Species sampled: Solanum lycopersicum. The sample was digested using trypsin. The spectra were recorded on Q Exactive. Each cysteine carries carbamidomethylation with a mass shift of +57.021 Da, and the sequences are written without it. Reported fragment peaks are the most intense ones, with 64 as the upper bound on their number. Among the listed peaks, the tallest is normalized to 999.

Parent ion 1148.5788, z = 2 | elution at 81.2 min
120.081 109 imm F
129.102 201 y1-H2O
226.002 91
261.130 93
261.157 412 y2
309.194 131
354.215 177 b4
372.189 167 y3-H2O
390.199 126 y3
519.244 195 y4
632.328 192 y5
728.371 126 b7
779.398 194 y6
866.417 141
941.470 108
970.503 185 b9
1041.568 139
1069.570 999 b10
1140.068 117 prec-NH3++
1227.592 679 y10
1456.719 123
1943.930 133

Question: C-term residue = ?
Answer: K = lysine.

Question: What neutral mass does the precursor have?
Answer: Taking the proton mass 1.00728 off the m/z and then multiplying by 2 gives 2295.143 Da.

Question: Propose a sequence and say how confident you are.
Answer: KGPAPYNLEVPTYSFLEENK (confidence 99%)

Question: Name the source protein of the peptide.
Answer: Cytochrome b-c1 complex subunit Rieske, mitochondrial (LOC101257727, A0A3Q7JLM2), residues 243 to 262.

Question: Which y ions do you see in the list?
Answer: y2, y3, y4, y5, y6 and y10.